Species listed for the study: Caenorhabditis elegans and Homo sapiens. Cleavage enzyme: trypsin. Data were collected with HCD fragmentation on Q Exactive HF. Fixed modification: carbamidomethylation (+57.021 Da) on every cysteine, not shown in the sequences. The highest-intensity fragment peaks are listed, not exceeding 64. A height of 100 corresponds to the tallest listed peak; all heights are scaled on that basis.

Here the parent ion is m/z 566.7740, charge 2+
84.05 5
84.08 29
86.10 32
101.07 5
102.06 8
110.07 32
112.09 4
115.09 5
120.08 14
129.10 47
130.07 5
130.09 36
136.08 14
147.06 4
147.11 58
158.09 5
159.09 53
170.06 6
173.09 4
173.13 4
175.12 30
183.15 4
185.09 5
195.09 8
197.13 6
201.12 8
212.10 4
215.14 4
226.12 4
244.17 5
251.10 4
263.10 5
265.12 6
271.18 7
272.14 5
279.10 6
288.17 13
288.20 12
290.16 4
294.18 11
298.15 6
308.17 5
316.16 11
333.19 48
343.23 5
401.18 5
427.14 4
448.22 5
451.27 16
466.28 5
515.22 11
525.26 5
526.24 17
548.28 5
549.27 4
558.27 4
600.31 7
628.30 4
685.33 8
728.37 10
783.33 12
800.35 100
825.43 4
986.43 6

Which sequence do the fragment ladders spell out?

Neutral precursor mass: 1131.533 Da, from m/z 566.7740 at charge 2+.

y series | from C-terminus | start H2O + H+ (19.018):
y1 147.11: +128.09 = K
y2 333.19: +186.08 = W
y3 448.22: +115.03 = D
Remaining mass between the last y ion and MH+: 684.32 = a gap (residues unknown)

From the N-terminus, the b series, with one proton (1.007) as its origin:
b2 272.14: +271.13 = a gap, perhaps D + R
b3 401.18: +129.04 = E
b4 515.22: +114.04 = N
b5 628.30: +113.08 = L/I
b6 685.33: +57.03 = G
b7 800.35: +115.02 = D
b8 986.43: +186.08 = W
From: last b ion; to: whole peptide (MH+ - H2O); difference: 128.10 = K

Partial sequence: {271.13}ENLGDWK. L = Leu or Ile.

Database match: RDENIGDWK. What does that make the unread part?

- RD: calculated 271.128, observed 271.13
Peptide mass: 1131.531 Da (calculated).

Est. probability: 99%
What each peak is: {"800.35": "b7", "147.11": "y1", "159.09": "W immonium", "333.19": "y2", "129.10": "y1-H2O", "130.09": "y1-NH3", "86.10": "L/I immonium", "84.08": "K-NH3 immonium", "783.33": "b7-NH3", "316.16": "y2-NH3", "515.22": "b4", "685.33": "b6", "102.06": "E immonium", "600.31": "y5-H2O", "986.43": "b8", "272.14": "b2", "448.22": "y3", "401.18": "b3", "84.05": "E-H2O immonium", "112.09": "R-NH3 immonium", "628.30": "b5"}